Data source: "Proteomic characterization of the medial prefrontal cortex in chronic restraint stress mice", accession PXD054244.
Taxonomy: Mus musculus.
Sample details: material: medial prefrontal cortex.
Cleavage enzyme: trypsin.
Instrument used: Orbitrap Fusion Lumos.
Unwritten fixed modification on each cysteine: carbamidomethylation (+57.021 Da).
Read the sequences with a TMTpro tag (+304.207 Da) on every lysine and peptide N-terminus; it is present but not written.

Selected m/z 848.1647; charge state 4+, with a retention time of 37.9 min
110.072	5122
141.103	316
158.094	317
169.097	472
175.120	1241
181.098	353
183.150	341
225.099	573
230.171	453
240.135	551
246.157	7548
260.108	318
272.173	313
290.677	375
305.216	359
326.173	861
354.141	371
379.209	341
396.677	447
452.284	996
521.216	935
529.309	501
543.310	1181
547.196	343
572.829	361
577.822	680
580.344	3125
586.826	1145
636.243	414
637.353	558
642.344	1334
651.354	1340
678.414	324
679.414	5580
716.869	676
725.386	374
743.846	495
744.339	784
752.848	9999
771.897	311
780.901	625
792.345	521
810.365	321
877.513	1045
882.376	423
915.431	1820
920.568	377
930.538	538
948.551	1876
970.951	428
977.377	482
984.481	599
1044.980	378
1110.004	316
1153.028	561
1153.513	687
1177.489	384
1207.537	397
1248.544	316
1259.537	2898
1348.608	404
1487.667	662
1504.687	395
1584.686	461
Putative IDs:
1) FQVPTAHSEMQPLDPAAASISDRDCDAR (prob. 0.99)
Modifications: only the fixed ones
Theoretical neutral mass: 3388.6101 Da
Error: +5.8 ppm
Bonds covered: 18 of 27
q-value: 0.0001
Protein's organism: Mus musculus
Observed mass: 3388.630 Da
Marked peaks:
- y1, 175.120
- y2, 246.157
- y3²⁺, 181.098
- y4, 521.216
- y5, 636.243
- y6, 792.345
- y6²⁺, 396.677
- y14, 1504.687
- y14²⁺, 752.848
- y15²⁺, 810.365
- y17²⁺, 915.431
- y19²⁺, 1044.980
- y21²⁺, 1153.028
- b1, 452.284
- b2, 580.344
- b3, 679.414
- b5, 877.513
- b6, 948.551
- b7²⁺, 543.310
- b8²⁺, 586.826
- b9²⁺, 651.354
- b10²⁺, 716.869
- b11²⁺, 780.901
- y1-NH3, 158.094
- y8-NH3, 977.377
- y10-NH3, 1177.489
- y11-NH3, 1248.544
- y14-NH3, 1487.667
- y14-H2O²⁺, 743.846
- y14-NH3²⁺, 744.339
- y18-NH3²⁺, 970.951
- b6-H2O, 930.538
- b8-H2O²⁺, 577.822
- b9-H2O²⁺, 642.344
- b11-H2O²⁺, 771.897
- int PA-CO, 141.103
- int PA, 169.097
- int HS, 225.099
- int PAA, 240.135
- int MQ, 260.108
- int PLD, 326.173
- int HSE, 354.141
- int DRDC, 547.196
- H immonium, 110.072
- tag ion, 305.216